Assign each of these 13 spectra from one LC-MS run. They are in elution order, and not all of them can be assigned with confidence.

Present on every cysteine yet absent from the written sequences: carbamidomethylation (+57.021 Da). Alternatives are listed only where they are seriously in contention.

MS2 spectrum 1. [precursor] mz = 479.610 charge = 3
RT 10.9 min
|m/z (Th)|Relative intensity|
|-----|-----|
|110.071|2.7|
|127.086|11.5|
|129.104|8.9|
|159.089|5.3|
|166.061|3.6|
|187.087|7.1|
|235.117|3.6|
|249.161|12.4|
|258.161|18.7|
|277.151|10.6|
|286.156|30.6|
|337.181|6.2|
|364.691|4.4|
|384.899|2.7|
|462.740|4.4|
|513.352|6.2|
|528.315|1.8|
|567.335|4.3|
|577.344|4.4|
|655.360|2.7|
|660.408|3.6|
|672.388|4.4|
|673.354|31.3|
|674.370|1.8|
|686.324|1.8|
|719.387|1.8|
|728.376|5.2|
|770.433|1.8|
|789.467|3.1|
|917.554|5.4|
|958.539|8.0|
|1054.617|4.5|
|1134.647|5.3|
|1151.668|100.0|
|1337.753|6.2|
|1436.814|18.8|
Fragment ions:
m/z 513.352: y4+
m/z 789.467: y6+
m/z 917.554: y7+
m/z 1054.617: y8+
m/z 1151.668: y9+
m/z 1337.753: y10+
m/z 286.156: b2+
m/z 462.740: b7++
m/z 129.104: y1-H2O+
m/z 1134.647: y9-NH3+
m/z 567.335: y9-H2O++
m/z 258.161: a2+
m/z 1436.814: prec+
m/z 235.117: internal-PH
m/z 110.071: H immonium
m/z 159.089: W immonium
Sequence: VWPHKEFPLRK, probability 0.99
PTMs: none
Share of listed intensity explained: 64%
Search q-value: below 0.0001

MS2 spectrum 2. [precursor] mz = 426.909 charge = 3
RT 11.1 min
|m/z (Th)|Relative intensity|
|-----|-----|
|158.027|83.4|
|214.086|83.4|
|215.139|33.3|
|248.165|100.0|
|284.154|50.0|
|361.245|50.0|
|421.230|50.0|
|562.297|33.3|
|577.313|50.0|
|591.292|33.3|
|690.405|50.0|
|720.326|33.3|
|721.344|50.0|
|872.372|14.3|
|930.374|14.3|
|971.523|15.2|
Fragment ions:
m/z 248.165: y2+
m/z 361.245: y3+
m/z 971.523: y9+
m/z 591.292: b6+
m/z 720.326: b7+
m/z 421.230: prec-NH3+++
Sequence: LGHPEGEVVLTK, probability 0.90
PTMs: none
Share of listed intensity explained: 38%
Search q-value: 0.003

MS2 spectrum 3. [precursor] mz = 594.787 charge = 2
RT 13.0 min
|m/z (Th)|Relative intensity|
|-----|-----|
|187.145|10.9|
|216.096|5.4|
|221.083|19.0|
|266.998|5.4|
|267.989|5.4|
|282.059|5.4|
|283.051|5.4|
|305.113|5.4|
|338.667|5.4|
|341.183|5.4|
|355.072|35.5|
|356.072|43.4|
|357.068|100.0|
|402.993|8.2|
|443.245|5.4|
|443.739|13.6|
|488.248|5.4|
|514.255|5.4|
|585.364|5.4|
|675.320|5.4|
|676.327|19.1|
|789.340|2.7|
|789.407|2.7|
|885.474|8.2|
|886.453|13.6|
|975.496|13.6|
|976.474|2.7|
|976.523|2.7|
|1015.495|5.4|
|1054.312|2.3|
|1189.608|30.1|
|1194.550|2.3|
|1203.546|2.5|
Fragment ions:
m/z 675.320: y7+
m/z 885.474: y9+
m/z 514.255: b5+
Sequence: SSEPLPTMGGGR, probability 0.60

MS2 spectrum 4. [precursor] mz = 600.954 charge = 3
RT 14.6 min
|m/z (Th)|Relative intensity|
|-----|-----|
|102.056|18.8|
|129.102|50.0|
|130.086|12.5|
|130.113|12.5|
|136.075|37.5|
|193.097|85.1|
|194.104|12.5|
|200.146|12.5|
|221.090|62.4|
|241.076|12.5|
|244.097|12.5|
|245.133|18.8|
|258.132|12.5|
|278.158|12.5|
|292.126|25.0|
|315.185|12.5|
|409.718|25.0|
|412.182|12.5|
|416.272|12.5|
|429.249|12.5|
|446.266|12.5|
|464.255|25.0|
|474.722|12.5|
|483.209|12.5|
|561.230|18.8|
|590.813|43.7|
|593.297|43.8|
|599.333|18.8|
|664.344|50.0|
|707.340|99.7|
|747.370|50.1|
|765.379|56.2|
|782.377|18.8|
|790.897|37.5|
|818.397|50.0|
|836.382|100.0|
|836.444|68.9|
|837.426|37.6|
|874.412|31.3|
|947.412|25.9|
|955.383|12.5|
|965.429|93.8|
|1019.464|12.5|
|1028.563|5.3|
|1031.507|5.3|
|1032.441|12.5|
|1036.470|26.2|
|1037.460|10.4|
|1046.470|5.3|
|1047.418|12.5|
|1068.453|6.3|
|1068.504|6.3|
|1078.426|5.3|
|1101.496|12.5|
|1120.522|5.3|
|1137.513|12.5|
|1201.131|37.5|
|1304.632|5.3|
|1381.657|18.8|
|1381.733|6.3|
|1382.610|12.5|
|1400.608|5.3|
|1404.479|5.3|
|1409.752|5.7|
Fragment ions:
m/z 278.158: y2+
m/z 464.255: y4+
m/z 593.297: y5+
m/z 707.340: y6+
m/z 836.382: y7+
m/z 965.429: y8+
m/z 483.209: y8++
m/z 1036.470: y9+
m/z 1137.513: y10+
m/z 1381.657: y12+
m/z 790.897: y14++
m/z 221.090: b2+
m/z 292.126: b3+
m/z 664.344: b6+
m/z 765.379: b7+
m/z 836.444: b8+
m/z 129.102: y1-H2O+
m/z 130.086: y1-NH3+
m/z 947.412: y8-H2O+
m/z 782.377: y14-NH3++
m/z 747.370: b7-H2O+
m/z 409.718: b8-H2O++
m/z 474.722: b9-NH3++
m/z 193.097: a2+
m/z 102.056: E immonium
m/z 136.075: Y immonium
Sequence: GYAKPFTAEENESVMK, probability 0.99
PTMs: none
Share of listed intensity explained: 66%
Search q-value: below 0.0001

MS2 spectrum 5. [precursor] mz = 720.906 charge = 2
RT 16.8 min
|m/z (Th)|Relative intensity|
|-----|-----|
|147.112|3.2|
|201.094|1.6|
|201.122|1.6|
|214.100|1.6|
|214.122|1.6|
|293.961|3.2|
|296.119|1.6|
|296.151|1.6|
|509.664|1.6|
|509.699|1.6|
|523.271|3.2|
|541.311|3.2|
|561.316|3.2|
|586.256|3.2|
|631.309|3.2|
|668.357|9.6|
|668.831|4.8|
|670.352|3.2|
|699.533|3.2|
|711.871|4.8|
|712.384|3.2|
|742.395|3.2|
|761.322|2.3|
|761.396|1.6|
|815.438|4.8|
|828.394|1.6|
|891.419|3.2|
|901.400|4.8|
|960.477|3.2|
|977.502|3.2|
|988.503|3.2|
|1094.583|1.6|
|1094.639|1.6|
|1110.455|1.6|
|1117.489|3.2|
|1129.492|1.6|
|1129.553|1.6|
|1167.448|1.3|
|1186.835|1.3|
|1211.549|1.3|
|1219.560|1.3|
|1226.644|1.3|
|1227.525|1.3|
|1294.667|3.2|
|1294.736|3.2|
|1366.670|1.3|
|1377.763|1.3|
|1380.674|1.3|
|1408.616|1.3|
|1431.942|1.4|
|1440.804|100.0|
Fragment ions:
m/z 147.112: y1+
m/z 561.316: y5+
m/z 541.311: b5+
m/z 670.352: b6+
m/z 1094.639: b10+
m/z 712.384: prec-NH3++
m/z 1440.804: prec+
Sequence: RIVGDEPLTLAEK, probability 0.90
PTMs: none
Share of listed intensity explained: 52%
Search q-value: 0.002

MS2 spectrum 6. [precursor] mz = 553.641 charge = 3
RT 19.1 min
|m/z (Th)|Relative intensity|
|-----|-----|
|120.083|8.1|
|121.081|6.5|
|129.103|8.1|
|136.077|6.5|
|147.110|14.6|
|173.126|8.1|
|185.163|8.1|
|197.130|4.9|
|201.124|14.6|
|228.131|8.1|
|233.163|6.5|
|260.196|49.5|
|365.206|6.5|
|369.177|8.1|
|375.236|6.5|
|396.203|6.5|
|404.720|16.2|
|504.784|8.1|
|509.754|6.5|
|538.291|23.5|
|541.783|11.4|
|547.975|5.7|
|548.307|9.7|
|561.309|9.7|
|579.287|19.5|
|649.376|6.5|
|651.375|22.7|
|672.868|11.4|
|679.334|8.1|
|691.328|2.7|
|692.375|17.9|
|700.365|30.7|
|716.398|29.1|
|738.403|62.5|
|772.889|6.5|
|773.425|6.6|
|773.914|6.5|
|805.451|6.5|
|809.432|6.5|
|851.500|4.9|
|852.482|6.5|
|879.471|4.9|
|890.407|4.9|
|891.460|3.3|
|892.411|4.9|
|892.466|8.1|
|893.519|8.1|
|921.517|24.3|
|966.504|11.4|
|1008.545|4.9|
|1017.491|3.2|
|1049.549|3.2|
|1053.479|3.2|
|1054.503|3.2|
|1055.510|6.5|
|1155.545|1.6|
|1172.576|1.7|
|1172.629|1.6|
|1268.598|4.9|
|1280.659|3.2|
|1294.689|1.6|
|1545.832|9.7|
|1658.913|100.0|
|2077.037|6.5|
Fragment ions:
m/z 147.110: y1+
m/z 260.196: y2+
m/z 538.291: y4+
m/z 651.375: y5+
m/z 738.403: y6+
m/z 851.500: y7+
m/z 966.504: y8+
m/z 716.398: y12++
m/z 1545.832: y13+
m/z 773.425: y13++
m/z 228.131: b2+
m/z 404.720: b7++
m/z 921.517: b8+
m/z 1008.545: b9+
m/z 504.784: b9++
m/z 561.309: b10++
m/z 700.365: b12++
m/z 129.103: y1-H2O+
m/z 1049.549: y9-H2O+
m/z 396.203: b7-NH3++
m/z 893.519: a8+
m/z 547.975: prec-NH3+++
m/z 1658.913: prec+
m/z 201.124: internal-VT
m/z 136.077: Y immonium
m/z 548.307: prec-NH3+++ 13C
Sequence: LNHKVTDLSLYDLK, probability 0.99
PTMs: none
Share of listed intensity explained: 67%
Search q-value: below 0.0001

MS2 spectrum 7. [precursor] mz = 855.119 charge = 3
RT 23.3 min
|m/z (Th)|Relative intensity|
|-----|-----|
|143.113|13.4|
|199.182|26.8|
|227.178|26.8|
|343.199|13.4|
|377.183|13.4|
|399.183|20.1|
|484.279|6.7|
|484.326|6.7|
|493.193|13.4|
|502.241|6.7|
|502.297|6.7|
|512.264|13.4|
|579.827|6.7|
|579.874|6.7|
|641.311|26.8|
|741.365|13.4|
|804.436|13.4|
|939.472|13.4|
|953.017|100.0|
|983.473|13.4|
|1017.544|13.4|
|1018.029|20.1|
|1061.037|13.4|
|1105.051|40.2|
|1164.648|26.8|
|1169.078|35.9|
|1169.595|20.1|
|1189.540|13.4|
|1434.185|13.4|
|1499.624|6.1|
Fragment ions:
m/z 1164.648: y10+
m/z 953.017: y17++
m/z 1017.544: y18++
m/z 1061.037: y19++
m/z 1169.078: y21++
m/z 227.178: b2+
m/z 343.199: y6-H2O++
m/z 512.264: b5-H2O+
m/z 641.311: b6-H2O+
m/z 199.182: a2+
Sequence: LLESSEPVSESLQPIHNQLSTVR, probability 0.60

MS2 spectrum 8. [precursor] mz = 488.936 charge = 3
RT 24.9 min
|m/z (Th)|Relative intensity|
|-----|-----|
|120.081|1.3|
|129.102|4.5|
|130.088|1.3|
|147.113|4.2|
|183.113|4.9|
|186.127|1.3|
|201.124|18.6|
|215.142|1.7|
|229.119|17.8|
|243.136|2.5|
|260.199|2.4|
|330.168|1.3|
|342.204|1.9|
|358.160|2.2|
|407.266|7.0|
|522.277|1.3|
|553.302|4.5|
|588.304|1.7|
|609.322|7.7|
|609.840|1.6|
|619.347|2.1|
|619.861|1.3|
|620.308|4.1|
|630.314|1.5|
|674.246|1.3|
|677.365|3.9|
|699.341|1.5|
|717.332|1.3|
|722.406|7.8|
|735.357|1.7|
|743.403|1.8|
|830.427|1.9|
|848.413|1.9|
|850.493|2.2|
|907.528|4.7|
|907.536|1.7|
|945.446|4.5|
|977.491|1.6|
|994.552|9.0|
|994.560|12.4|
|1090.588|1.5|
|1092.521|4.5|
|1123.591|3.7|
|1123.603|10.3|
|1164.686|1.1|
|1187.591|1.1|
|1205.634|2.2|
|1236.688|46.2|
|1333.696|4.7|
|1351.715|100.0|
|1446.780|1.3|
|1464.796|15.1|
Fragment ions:
m/z 147.113: y1+
m/z 260.199: y2+
m/z 407.266: y3+
m/z 609.322: y5+
m/z 722.406: y6+
m/z 907.528: y8+
m/z 994.560: y9+
m/z 1123.603: y10+
m/z 1236.688: y11+
m/z 1351.715: y12+
m/z 229.119: b2+
m/z 342.204: b3+
m/z 743.403: b7+
m/z 129.102: y1-H2O+
m/z 130.088: y1-NH3+
m/z 553.302: y10-H2O++
m/z 609.840: y11-H2O++
m/z 1333.696: y12-H2O+
m/z 1187.591: b11-H2O+
m/z 201.124: a2+
m/z 1464.796: prec+
m/z 243.136: internal-LE
m/z 330.168: internal-LES
m/z 358.160: internal-DLE
m/z 120.081: F immonium
Sequence: IDLESGKISDFIK, probability 0.99
PTMs: none
Share of listed intensity explained: 81%
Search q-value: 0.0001

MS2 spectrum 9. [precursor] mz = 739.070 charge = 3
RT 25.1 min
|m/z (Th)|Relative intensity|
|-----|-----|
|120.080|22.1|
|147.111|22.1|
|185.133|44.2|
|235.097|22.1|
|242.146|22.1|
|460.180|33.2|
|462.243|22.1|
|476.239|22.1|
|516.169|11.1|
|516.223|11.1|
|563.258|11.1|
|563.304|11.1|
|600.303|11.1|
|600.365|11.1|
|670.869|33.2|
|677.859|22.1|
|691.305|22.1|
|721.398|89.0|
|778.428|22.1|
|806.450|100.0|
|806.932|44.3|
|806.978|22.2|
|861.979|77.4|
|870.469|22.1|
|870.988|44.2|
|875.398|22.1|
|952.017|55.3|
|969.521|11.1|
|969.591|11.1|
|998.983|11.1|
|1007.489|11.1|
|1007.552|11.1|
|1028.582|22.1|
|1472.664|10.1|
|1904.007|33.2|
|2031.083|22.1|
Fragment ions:
m/z 147.111: y1+
m/z 1028.582: y9+
m/z 670.869: y12++
m/z 721.398: y13++
m/z 806.450: y15++
m/z 870.469: y16++
m/z 952.017: y17++
m/z 2031.083: y18+
m/z 861.979: y16-NH3++
Sequence: ALQYQGLTPNTPLKDISIDK, probability 0.90
PTMs: none
Share of listed intensity explained: 45%
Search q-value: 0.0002

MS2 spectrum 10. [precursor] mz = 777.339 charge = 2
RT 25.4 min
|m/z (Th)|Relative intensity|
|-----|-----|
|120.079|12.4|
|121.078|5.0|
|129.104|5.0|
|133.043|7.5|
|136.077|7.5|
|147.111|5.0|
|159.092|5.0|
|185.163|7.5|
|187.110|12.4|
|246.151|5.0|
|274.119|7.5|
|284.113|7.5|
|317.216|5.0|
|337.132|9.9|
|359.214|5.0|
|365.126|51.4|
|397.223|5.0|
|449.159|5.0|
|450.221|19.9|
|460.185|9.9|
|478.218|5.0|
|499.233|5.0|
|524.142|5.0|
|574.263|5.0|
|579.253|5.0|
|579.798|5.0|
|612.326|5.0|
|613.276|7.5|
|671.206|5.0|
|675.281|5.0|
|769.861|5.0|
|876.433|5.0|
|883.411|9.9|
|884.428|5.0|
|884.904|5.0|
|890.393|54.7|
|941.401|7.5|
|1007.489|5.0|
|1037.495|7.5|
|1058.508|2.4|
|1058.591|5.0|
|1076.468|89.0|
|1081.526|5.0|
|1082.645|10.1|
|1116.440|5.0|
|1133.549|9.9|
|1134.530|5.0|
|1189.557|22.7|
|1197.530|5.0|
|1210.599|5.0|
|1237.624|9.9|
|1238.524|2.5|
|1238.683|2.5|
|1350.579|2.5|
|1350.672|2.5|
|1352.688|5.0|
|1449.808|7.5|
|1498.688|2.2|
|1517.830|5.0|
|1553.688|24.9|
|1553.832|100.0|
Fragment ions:
m/z 147.111: y1+
m/z 613.276: y5+
m/z 890.393: y7+
m/z 1076.468: y8+
m/z 1189.557: y9+
m/z 365.126: b3+
m/z 478.218: b4+
m/z 941.401: b7+
m/z 129.104: y1-H2O+
m/z 337.132: a3+
m/z 450.221: a4+
m/z 120.079: F immonium
m/z 133.043: C(cam) immonium
m/z 136.077: Y immonium
m/z 159.092: W immonium
Sequence: FGCIWNYDTYSK, probability 0.90
PTMs: only the fixed ones
Share of listed intensity explained: 45%
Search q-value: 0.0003

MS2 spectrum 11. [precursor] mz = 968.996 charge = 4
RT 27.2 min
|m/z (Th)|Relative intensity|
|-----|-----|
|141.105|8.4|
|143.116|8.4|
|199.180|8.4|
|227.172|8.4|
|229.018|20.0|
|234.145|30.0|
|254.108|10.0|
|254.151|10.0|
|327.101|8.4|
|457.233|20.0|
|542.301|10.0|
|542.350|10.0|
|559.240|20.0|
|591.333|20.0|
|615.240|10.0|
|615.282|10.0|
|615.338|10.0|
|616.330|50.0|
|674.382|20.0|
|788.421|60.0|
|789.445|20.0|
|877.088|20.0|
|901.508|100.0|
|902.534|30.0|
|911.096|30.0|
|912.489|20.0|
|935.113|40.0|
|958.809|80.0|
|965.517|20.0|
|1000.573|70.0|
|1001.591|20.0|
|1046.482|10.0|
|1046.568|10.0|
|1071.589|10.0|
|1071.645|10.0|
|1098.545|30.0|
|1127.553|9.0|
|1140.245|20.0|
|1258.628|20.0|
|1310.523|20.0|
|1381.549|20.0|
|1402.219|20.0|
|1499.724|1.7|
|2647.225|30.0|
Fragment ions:
m/z 234.145: y2+
m/z 674.382: y6+
m/z 788.421: y7+
m/z 901.508: y8+
m/z 1000.573: y9+
m/z 227.172: b2+
m/z 457.233: b4+
m/z 1046.568: b9+
m/z 911.096: b24+++
m/z 199.180: a2+
Sequence: ILDDIKYQGISVFKPSVHETDDDDAAVLNNNVLSK, probability 0.90
PTMs: none
Share of listed intensity explained: 35%
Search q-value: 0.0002

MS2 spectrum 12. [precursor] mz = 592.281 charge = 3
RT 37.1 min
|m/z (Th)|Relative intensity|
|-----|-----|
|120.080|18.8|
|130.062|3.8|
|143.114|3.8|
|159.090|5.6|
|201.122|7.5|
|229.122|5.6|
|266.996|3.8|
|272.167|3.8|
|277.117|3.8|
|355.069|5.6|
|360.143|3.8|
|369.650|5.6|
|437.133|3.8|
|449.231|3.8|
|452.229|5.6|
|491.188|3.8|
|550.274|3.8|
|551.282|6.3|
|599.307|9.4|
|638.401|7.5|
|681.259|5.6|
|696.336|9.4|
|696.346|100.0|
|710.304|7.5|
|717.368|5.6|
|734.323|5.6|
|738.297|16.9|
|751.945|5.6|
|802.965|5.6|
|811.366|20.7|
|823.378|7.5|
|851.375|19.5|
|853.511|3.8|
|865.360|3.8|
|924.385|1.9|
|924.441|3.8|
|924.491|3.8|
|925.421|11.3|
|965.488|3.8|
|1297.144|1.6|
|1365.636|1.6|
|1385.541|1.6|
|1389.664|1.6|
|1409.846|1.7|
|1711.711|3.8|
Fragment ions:
m/z 452.229: y3+
m/z 696.346: y5+
m/z 811.366: y6+
m/z 924.441: y7+
m/z 738.297: b6+
m/z 851.375: b7+
m/z 823.378: a7+
m/z 277.117: internal-FE
m/z 120.080: F immonium
Sequence: MFECIGIIDPFNYR, probability 0.90
PTMs: only the fixed ones
Share of listed intensity explained: 53%
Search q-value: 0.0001

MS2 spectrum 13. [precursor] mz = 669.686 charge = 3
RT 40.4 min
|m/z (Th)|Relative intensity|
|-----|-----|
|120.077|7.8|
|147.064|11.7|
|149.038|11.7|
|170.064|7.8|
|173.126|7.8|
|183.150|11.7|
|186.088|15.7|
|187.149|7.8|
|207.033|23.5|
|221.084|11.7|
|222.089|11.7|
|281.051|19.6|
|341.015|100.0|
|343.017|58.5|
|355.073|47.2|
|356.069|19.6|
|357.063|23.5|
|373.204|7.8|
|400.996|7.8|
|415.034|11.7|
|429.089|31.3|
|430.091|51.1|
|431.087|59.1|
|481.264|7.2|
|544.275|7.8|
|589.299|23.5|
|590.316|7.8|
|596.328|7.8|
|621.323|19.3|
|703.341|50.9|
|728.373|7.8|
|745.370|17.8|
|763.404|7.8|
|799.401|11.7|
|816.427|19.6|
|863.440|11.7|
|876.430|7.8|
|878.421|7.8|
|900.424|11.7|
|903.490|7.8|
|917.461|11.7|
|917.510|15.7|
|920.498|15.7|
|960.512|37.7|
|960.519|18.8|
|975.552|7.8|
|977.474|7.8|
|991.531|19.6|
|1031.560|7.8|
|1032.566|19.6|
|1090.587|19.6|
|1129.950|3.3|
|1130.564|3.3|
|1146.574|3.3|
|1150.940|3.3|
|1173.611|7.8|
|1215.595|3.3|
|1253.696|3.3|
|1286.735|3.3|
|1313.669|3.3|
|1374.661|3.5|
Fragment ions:
m/z 589.299: y5+
m/z 703.341: y6+
m/z 816.427: y7+
m/z 920.498: b8+
m/z 991.531: b9+
m/z 799.401: y7-NH3+
m/z 1286.735: b12-H2O+
m/z 183.150: a2+
Sequence: LPFNLTSFAVTLNGLDER, probability 0.90
PTMs: none
Share of listed intensity explained: 15%
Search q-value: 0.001

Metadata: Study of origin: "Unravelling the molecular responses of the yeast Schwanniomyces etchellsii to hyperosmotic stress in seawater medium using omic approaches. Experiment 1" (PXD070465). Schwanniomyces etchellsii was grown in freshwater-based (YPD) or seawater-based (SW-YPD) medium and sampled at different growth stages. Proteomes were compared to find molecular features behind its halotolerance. Recorded for this sample: organism: Schwanniomyces etchellsii; strain: CECT 11406; material: yeast cells. Digestion: trypsin. The spectra were recorded on TripleTOF 6600+.